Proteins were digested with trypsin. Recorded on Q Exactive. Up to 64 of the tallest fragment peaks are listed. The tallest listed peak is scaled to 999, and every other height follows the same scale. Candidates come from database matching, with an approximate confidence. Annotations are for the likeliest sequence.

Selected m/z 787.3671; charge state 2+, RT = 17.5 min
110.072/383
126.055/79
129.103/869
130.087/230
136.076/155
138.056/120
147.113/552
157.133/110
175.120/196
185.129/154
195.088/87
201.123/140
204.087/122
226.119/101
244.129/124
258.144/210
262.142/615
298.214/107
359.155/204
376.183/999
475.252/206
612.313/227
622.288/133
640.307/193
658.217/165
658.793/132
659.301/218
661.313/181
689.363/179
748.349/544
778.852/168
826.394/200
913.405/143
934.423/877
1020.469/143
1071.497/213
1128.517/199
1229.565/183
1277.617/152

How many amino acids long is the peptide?
Residue count: 15.

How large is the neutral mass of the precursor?
Subtract 1.00728 from the m/z and multiply the result by 2: 1572.720 Da.

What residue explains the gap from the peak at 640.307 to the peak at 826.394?
Gap of 186.087 observed, consistent with residue mass 186.079 for tryptophan (W).

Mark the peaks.
y(1)+ = 147.113 | y(2)+ = 262.142 | y(3)+ = 376.183 | y(4)+ = 475.252 | y(6)+ = 661.313 | y(7)+ = 748.349 | y(8)+ = 934.423 | y(9)+ = 1071.497 | y(10)+ = 1128.517 | y(11)+ = 1229.565 | y(12)++ = 658.793 | b(3)+ = 258.144 | b(7)+ = 640.307 | b(8)+ = 826.394 | b(9)+ = 913.405 | y(1)-H2O+ = 129.103 | y(1)-NH3+ = 130.087 | y(2)-H2O+ = 244.129 | y(3)-NH3+ = 359.155 | b(7)-H2O+ = 622.288 | a(7)+ = 612.313 | parent-NH3++ = 778.852 | internal GH = 195.088 | internal LS = 201.123 | imm(H) = 110.072

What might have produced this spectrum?
SGLSTGHWSGEVNDK - very high, 99%

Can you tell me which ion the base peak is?
The ion y(3)+ gives the peak at m/z 376.183; it corresponds to the last 3 residues (NDK), charge 1+.

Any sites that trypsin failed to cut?
None were missed.

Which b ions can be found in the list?
b3, b7, b8 and b9.